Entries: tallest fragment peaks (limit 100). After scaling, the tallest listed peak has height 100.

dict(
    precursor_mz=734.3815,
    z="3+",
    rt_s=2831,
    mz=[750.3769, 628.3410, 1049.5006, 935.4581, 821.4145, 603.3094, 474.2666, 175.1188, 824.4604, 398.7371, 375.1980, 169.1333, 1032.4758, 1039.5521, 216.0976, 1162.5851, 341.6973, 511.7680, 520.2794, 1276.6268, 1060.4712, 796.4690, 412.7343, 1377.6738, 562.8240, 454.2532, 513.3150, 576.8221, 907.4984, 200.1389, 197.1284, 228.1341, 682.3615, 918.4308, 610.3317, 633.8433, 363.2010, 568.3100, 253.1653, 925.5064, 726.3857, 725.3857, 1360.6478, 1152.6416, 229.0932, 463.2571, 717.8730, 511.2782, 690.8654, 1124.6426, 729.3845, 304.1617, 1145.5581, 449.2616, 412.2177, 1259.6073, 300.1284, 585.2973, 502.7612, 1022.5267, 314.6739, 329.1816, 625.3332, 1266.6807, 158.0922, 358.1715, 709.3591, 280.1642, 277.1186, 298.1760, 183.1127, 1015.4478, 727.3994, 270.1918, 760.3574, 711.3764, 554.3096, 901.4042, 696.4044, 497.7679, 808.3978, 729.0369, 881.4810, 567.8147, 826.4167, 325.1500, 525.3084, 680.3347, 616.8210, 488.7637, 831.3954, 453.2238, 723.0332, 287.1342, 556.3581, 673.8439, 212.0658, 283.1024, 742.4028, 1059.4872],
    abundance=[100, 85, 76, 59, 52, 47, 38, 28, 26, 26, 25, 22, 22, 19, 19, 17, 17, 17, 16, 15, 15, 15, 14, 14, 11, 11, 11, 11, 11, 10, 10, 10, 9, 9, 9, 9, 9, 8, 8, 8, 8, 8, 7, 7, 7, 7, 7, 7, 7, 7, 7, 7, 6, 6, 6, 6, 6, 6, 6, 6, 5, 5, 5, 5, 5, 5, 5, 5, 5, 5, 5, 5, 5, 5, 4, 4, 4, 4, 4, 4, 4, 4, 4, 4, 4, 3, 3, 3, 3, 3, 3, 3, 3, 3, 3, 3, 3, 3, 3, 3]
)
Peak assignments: y1 (175.1188); y2 (304.1617); y3 (375.1980); y4 (474.2666); y5 (603.3094); y6 (750.3769); y7 (821.4145); y8 (935.4581); y9 (1049.5006); y10 (1162.5851); y11 (1276.6268); y12 (1377.6738); b2 (270.1918); b4 (513.3150); b5 (628.3410); b5^2 (314.6739); b6^2 (363.2010); b7 (824.4604); b7^2 (412.7343); b8 (925.5064); b8^2 (463.2571); b9 (1039.5521); b9^2 (520.2794); b10 (1152.6416); b10^2 (576.8221); b11 (1266.6807); b11^2 (633.8433); b12^2 (690.8654); b13^2 (726.3857); y1-NH3 (158.0922); y2-NH3 (287.1342); y3-NH3 (358.1715); y5-H2O (585.2973); y8-NH3 (918.4308); y9-NH3 (1032.4758); y10-NH3 (1145.5581); y11-NH3 (1259.6073); y12-NH3 (1360.6478); y12-H2O^2 (680.3347); b2-NH3 (253.1653); b5-H2O (610.3317); b8-H2O (907.4984); b8-H2O^2 (454.2532); b9-NH3 (1022.5267); b9-H2O^2 (511.2782); b9-NH3^2 (511.7680); b10-H2O^2 (567.8147); b10-NH3^2 (568.3100); b11-NH3^2 (625.3332); b13-NH3^2 (717.8730); a7 (796.4690); a10 (1124.6426); PV-CO internal (169.1333); PV internal (197.1284); NL-CO internal (200.1389); TN internal (216.0976); NL internal (228.1341); NN internal (229.0932); FE internal (277.1186); PVT-H2O internal (280.1642); PVT internal (298.1760); NNA internal (300.1284); TNL internal (329.1816); PVTN internal (412.2177)
Ranked matches: {"LRKDDPVTNLNNAFEVAER": "99%"}
Chemical formula: C94H153N29O32 | Precursor error: -0.4 ppm | Matched intensity: 83% | Measured neutral mass: 2200.123 Da | Stretches of unproven order: L1-R2, K3-D4

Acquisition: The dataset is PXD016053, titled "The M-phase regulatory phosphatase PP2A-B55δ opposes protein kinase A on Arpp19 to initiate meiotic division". The sample material stems from Xenopus laevis. The enzyme used for digestion was trypsin. Instrument for these spectra: Q Exactive Plus.